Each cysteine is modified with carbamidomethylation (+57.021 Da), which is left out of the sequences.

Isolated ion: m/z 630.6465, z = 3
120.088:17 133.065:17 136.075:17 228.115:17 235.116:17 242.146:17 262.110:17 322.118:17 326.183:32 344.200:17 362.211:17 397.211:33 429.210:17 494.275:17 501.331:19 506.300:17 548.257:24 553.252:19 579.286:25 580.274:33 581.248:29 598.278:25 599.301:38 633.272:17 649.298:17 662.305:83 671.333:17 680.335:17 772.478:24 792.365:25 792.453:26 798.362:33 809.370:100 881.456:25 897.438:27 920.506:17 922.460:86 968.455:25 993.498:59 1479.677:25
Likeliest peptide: EAPLDASNVAIFNGETNK
Confidence: 0.90
Other candidates: none in contention
Elemental formula: C81H128N22O30; Mass error: +0.5 ppm; Matched intensity: 48%; Residues the ladder does not order: E1-L4, D5-N8, G14-K18
Ions assigned: 548.257 y5, 579.286 b6-18, 598.278 internal PLDASN, 662.305 y6, 792.365 y7-17, 798.362 b8, 809.370 y7, 897.438 b9, 922.460 y8, 968.455 b10, 993.498 y9, 1479.677 y14

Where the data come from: Cleavage enzyme: trypsin. Note that the instrument was Orbitrap Fusion.